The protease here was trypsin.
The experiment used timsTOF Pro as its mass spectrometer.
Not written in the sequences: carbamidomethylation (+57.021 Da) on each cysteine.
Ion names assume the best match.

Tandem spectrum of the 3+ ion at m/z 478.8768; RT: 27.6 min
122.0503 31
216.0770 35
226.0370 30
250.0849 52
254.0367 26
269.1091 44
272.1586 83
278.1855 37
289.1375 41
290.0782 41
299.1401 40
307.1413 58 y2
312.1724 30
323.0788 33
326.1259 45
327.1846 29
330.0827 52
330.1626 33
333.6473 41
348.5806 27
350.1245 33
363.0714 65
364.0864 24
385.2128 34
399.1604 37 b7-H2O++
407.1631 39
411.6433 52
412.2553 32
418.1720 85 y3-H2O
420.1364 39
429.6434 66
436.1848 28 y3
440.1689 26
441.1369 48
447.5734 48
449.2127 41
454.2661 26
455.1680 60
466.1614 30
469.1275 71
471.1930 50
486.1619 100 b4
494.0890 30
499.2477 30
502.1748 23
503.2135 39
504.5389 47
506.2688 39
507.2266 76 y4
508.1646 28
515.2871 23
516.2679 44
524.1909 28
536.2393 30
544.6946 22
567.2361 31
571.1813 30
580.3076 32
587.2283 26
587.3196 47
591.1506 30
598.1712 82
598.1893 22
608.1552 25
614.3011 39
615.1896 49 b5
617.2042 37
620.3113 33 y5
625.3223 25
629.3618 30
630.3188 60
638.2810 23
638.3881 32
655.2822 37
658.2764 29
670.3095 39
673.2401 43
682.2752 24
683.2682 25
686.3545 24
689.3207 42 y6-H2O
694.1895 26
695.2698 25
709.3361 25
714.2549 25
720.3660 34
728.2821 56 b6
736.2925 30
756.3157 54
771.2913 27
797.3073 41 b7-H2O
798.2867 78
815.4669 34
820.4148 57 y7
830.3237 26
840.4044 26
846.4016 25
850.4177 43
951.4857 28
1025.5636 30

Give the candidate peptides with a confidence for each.
CMGHELSLAECK, high, 99%

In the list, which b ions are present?
b4, b5 and b6.

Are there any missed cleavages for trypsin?
None present.

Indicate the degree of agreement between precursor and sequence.
The calculated m/z comes out at 478.8773, for an error of -1.1 ppm.